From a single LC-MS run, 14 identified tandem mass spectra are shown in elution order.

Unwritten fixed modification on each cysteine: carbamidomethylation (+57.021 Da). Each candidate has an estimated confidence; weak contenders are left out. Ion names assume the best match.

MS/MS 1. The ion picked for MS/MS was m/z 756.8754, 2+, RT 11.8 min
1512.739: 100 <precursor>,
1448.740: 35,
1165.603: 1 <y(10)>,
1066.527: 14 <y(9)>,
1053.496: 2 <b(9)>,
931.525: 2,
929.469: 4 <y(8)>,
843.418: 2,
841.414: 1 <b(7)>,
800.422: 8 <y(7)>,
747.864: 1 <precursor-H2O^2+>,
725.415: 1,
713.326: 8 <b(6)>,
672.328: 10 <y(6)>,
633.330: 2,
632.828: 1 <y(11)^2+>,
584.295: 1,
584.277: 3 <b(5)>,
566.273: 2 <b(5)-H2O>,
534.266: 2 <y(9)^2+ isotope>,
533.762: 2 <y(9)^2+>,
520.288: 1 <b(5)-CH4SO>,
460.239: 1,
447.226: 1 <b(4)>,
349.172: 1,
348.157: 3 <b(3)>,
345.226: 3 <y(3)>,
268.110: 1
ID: TM(ox)VVHEKPDDLGR
Confidence: 0.99
Precursor error: -2.6 ppm | Share of listed intensity explained: 78% | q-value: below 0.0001

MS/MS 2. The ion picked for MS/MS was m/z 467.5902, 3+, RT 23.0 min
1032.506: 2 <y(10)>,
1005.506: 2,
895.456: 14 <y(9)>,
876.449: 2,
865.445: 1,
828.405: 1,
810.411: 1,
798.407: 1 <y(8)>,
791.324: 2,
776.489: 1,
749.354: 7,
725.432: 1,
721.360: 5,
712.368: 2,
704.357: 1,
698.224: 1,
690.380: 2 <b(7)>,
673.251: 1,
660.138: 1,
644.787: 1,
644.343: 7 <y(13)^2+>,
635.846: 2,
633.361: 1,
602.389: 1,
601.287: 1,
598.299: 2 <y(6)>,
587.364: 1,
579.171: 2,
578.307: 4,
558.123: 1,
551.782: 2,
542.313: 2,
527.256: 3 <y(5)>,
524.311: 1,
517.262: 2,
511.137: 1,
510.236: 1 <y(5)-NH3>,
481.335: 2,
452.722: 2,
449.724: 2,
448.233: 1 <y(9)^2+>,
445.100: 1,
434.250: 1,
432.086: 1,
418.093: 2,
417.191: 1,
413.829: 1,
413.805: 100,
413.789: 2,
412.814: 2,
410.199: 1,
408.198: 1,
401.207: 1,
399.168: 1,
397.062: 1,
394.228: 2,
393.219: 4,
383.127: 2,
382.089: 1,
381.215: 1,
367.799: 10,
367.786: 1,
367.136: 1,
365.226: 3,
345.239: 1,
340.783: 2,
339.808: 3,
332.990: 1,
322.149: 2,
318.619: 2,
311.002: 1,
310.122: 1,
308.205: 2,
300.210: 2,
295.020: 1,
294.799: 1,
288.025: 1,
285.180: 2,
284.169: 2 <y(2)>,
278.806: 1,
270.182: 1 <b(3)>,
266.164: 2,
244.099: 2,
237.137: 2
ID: LGVVHPSLADGAHK
Confidence: 0.90
Precursor error: -6.0 ppm | Share of listed intensity explained: 14% | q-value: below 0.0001

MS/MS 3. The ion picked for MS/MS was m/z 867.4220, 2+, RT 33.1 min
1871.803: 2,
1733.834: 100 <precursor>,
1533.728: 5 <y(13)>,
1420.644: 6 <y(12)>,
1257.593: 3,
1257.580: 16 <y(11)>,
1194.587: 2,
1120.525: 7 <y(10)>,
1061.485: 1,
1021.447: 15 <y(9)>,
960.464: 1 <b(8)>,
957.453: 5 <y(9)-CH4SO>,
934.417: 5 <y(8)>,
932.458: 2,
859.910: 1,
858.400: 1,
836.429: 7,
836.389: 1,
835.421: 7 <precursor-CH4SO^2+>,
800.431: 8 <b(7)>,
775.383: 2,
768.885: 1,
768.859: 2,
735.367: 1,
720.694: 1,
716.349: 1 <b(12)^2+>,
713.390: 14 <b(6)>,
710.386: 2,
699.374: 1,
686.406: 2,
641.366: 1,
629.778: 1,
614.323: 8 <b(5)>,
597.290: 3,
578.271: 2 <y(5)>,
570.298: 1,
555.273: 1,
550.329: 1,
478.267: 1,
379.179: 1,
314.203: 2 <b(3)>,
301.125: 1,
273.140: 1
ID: TVLYHVSCPVM(ox)QAGR
Confidence: 0.99
Precursor error: -5.4 ppm | Share of listed intensity explained: 81% | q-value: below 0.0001

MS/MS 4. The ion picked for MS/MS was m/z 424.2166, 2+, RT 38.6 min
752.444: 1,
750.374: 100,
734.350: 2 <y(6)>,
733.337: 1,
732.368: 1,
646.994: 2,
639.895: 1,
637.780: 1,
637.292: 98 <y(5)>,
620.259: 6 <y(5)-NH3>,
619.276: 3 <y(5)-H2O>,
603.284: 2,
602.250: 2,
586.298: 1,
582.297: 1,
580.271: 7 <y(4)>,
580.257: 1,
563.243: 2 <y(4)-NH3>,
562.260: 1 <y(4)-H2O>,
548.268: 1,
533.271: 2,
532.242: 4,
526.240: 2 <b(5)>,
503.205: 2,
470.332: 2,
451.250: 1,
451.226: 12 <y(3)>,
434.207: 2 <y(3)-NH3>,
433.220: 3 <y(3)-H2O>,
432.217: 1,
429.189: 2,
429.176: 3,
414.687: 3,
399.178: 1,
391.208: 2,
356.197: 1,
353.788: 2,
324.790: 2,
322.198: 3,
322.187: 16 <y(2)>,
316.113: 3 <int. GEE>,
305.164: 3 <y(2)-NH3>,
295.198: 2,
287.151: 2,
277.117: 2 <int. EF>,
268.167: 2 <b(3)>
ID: LPGEEFR
Confidence: 0.99
Precursor error: -5.8 ppm | Share of listed intensity explained: 52% | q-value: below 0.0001

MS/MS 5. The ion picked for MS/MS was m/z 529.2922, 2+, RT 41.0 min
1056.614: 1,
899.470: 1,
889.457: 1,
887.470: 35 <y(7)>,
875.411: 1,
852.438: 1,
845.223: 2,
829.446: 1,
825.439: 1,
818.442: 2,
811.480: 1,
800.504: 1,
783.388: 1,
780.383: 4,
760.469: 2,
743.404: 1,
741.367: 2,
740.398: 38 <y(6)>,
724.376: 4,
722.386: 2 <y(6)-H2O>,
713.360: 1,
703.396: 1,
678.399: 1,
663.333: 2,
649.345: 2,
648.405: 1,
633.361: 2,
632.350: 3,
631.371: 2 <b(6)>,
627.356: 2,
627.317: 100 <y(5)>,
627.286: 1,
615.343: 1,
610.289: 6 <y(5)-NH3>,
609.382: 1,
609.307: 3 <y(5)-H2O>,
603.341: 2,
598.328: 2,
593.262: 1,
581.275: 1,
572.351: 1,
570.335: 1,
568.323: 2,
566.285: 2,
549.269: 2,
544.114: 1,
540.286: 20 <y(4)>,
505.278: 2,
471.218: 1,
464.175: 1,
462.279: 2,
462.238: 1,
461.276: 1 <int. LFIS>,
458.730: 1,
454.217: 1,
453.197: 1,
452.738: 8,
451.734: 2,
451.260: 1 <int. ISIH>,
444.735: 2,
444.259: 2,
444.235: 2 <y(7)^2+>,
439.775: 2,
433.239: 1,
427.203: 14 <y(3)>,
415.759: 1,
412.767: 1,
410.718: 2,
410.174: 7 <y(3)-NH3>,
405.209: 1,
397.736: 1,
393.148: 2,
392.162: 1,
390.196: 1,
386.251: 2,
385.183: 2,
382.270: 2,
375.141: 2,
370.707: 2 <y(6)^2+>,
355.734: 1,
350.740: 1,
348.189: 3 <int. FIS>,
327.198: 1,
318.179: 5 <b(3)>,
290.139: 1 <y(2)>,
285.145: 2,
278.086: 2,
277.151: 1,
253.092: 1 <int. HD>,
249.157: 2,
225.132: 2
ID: GLFISIHDR
Confidence: 0.99
Precursor error: -1.7 ppm | Share of listed intensity explained: 66% | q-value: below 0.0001

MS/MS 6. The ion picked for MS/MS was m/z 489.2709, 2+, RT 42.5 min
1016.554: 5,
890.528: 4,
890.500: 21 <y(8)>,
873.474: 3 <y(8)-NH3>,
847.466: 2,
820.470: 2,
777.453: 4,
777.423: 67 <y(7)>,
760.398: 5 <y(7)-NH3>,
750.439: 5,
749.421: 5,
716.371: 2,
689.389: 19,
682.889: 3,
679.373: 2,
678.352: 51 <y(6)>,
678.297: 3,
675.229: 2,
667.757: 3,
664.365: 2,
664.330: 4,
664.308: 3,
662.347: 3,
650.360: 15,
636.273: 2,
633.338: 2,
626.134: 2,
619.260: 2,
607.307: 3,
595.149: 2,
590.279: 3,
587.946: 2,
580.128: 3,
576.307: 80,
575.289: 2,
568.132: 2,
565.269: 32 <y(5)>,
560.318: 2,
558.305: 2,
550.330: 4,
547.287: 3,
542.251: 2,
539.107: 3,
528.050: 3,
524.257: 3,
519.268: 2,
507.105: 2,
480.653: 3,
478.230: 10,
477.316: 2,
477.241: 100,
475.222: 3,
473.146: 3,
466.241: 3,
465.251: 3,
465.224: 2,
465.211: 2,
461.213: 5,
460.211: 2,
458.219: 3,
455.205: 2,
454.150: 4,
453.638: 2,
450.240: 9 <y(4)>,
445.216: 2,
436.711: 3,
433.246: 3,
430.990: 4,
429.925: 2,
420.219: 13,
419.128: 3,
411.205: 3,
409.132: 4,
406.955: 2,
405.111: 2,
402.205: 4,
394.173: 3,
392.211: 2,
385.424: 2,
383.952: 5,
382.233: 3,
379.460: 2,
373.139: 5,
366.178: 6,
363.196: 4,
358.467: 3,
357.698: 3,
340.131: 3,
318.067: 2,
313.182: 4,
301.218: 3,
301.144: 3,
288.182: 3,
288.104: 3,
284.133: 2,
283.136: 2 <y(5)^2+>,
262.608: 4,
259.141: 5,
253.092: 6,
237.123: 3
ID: SIVLDMATK
Confidence: 0.95
Precursor error: +0.9 ppm | Share of listed intensity explained: 28% | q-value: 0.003

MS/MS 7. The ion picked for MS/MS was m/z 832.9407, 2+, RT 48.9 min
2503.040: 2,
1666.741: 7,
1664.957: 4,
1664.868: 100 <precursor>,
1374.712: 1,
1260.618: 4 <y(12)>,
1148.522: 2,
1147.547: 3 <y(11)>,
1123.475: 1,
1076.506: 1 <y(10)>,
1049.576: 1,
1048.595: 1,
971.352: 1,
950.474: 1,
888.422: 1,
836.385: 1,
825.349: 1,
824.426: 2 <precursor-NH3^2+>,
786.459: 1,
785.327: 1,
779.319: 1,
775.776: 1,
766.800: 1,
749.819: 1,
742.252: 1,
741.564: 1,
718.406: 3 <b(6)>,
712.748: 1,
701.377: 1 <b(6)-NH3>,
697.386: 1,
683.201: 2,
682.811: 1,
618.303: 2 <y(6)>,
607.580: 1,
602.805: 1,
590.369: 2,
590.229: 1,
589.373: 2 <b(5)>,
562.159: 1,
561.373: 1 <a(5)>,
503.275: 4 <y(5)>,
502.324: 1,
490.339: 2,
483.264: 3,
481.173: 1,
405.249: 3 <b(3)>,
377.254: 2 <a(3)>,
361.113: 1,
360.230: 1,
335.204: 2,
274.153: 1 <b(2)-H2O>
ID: KYLLAEISEDSAPTK
Confidence: 0.90
Precursor error: -0.0 ppm | Share of listed intensity explained: 69% | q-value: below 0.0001

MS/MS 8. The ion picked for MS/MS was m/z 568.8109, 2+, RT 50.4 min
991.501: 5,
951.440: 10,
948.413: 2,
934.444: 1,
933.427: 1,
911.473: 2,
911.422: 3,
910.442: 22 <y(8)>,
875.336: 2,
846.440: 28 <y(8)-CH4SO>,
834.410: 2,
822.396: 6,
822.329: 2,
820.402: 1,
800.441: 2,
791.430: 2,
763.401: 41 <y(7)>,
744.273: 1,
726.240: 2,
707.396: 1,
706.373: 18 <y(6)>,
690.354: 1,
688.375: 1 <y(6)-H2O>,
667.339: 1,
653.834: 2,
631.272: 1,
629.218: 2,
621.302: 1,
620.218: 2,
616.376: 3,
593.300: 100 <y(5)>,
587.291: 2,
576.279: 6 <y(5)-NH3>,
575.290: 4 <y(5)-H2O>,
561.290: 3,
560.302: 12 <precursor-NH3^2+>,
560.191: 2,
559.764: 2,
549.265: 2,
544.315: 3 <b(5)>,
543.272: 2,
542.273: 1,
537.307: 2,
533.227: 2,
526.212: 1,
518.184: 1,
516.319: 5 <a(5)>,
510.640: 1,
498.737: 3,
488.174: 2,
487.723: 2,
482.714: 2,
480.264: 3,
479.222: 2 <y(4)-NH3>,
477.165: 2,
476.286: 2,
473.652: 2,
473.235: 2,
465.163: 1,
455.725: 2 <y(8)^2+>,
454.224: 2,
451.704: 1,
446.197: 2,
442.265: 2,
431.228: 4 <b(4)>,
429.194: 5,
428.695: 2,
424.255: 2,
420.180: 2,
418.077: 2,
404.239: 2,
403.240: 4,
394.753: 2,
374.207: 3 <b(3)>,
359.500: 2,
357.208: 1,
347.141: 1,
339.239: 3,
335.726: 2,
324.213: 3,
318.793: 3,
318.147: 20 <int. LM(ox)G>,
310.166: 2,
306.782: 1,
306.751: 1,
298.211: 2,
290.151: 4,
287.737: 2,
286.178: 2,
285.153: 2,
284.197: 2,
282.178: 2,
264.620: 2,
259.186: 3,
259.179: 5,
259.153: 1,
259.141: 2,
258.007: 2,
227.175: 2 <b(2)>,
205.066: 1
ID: LLM(ox)GLPTYGR
Confidence: 0.90
Precursor error: +1.1 ppm | Share of listed intensity explained: 60% | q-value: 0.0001

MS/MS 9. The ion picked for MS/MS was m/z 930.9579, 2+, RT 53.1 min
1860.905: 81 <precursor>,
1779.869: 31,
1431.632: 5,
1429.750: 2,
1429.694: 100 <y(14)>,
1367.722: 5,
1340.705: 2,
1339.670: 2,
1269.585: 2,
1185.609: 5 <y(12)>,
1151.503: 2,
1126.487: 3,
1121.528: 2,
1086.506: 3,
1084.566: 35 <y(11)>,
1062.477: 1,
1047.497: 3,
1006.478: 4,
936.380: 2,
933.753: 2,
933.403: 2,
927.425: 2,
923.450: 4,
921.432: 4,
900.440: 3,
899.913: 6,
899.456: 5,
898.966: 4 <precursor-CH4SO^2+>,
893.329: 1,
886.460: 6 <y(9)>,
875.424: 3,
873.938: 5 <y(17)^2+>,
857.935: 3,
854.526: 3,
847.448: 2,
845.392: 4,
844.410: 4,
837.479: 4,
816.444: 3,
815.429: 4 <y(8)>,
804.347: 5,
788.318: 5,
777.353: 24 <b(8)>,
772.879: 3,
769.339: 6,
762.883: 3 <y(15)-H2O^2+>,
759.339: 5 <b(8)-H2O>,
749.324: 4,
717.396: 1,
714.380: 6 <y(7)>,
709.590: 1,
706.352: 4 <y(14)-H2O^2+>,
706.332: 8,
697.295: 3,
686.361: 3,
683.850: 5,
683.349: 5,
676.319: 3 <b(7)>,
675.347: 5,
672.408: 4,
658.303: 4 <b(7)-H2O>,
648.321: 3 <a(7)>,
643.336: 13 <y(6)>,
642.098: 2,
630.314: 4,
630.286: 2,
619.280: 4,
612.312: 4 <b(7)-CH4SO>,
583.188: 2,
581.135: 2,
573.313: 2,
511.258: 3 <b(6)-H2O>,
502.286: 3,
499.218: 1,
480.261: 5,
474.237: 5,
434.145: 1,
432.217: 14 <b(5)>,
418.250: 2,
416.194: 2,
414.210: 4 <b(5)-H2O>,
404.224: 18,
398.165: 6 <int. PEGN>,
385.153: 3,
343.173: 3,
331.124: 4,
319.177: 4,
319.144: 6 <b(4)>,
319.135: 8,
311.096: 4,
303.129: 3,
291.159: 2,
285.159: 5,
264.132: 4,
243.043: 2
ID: GGGFLPM(ox)TPTATAPEGNVK
Confidence: 0.99
Precursor error: -4.0 ppm | Share of listed intensity explained: 55% | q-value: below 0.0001

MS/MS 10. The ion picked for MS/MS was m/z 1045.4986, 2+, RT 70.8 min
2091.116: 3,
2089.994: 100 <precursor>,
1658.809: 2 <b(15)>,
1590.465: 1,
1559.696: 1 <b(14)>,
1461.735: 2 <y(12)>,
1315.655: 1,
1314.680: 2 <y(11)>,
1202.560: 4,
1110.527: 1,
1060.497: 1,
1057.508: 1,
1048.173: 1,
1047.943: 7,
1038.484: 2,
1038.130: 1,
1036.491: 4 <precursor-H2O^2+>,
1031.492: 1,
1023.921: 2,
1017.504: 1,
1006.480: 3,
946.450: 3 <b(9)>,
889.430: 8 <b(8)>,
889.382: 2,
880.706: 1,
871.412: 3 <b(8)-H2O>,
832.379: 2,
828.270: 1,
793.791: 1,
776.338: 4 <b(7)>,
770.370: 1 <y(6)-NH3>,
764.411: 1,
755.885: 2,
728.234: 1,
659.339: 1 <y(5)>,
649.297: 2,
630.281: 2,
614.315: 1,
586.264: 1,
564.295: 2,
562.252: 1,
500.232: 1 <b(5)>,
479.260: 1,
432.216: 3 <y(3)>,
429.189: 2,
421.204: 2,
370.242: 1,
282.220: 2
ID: TPETAEFLGEDLQQVEQR
Confidence: 0.90
Precursor error: -6.6 ppm | Share of listed intensity explained: 69% | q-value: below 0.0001

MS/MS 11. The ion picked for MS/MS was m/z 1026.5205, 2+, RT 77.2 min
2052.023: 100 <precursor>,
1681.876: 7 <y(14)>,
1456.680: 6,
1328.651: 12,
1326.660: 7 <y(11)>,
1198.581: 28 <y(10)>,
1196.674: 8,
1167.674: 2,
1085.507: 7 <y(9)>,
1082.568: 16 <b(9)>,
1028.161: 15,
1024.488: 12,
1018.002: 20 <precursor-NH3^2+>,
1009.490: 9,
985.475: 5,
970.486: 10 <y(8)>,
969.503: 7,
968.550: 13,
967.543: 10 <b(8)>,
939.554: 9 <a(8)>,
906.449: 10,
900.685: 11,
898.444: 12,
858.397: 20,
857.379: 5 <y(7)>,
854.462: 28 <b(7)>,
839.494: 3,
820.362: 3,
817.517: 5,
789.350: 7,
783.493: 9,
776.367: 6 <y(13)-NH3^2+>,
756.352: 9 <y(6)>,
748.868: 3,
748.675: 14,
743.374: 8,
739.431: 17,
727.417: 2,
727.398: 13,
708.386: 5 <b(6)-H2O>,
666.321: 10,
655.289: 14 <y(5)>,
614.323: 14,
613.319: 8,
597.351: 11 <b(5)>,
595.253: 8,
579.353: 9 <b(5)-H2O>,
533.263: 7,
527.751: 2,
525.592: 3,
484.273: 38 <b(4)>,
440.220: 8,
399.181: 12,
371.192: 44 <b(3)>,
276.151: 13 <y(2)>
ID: IQEIIEQLDITTSEYEK
Confidence: 0.99
Precursor error: -2.2 ppm | Share of listed intensity explained: 57% | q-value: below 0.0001

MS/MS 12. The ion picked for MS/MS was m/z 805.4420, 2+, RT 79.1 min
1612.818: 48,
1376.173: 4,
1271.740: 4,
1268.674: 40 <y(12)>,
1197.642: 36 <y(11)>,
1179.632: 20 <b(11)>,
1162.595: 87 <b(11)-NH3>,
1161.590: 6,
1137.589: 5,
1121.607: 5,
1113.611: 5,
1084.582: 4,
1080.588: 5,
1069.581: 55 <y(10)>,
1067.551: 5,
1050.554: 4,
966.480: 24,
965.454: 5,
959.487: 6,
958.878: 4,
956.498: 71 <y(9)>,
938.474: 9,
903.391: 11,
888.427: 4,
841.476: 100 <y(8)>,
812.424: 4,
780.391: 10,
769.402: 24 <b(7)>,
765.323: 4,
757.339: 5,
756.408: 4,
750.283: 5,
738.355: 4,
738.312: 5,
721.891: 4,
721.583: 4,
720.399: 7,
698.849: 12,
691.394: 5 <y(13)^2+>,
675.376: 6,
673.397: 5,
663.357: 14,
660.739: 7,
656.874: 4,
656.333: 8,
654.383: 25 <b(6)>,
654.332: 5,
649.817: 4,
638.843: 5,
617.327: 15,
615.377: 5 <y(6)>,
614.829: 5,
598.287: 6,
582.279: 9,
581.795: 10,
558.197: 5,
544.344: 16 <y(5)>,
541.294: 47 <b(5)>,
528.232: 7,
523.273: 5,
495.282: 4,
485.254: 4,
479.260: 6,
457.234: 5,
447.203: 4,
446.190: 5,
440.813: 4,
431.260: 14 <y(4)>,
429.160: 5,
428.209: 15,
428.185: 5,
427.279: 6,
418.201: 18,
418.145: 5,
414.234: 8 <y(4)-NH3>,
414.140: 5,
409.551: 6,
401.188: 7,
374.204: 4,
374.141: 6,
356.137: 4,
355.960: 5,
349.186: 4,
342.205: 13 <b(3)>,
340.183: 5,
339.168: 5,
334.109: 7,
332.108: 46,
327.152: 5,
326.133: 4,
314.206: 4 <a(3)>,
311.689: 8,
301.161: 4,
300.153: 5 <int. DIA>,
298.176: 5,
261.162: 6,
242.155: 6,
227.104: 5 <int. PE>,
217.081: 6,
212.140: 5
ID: IDIAQLDPEALGNIK
Confidence: 0.99
Precursor error: -1.8 ppm | Share of listed intensity explained: 50% | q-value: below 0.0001

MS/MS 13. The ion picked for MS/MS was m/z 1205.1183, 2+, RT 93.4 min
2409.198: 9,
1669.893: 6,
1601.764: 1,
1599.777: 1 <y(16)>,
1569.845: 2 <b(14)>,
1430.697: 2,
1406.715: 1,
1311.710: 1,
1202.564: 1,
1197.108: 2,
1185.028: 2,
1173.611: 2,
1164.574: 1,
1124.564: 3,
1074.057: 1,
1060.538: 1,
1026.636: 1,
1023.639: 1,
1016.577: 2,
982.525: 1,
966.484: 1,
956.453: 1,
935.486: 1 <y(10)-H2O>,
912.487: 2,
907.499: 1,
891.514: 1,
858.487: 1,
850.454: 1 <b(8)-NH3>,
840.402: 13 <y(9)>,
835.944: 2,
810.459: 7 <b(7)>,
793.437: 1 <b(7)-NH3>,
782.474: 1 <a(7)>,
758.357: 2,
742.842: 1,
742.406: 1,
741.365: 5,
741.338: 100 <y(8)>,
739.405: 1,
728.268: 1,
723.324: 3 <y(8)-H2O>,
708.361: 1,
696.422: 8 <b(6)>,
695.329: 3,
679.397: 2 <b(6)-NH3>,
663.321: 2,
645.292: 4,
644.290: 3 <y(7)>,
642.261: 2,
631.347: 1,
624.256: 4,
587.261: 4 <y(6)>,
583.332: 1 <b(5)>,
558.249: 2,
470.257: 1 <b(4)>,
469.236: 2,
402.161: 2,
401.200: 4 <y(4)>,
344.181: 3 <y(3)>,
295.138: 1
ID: LDQILLNGNNITM(ox)LVPGGEGPEV
Confidence: 0.90
Precursor error: -1.5 ppm | Share of listed intensity explained: 65% | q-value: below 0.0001

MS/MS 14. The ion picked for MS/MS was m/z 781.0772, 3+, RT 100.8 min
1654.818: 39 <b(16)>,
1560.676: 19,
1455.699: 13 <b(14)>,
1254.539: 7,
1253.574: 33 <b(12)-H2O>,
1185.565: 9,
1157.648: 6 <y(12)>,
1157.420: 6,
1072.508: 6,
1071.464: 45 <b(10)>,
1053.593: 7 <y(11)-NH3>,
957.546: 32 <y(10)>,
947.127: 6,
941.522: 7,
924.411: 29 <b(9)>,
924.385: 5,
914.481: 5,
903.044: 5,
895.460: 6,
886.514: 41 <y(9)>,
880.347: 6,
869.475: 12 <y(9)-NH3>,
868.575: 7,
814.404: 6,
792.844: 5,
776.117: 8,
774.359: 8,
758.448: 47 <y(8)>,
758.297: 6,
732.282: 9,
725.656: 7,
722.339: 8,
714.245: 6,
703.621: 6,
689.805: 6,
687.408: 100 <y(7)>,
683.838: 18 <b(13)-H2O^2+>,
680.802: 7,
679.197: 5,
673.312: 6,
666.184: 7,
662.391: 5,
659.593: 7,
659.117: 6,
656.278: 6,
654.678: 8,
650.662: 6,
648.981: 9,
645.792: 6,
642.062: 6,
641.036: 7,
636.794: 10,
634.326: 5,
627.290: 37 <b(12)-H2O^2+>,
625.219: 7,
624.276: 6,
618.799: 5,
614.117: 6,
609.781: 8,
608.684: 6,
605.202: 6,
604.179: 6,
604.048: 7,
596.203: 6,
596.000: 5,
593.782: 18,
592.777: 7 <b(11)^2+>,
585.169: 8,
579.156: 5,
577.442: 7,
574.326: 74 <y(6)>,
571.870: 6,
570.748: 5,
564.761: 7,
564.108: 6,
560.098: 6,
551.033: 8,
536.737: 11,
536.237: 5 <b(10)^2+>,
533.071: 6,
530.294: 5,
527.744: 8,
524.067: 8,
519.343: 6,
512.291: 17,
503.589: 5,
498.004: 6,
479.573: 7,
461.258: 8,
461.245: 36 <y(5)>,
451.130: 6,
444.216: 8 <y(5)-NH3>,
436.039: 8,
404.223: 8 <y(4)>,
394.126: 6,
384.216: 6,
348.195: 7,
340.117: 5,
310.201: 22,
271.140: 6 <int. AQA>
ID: DGADIHSDLFISIAQAILGGTAR
Confidence: 0.90
Precursor error: +1.0 ppm | Share of listed intensity explained: 52% | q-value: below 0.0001

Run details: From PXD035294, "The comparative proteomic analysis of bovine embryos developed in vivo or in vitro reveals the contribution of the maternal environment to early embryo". The biological source of the sample is Bos taurus. Conditions of this sample: material: pool of 4 embryos; time: 4-6 cell stage. Proteolysis: trypsin. Recorded on timsTOF.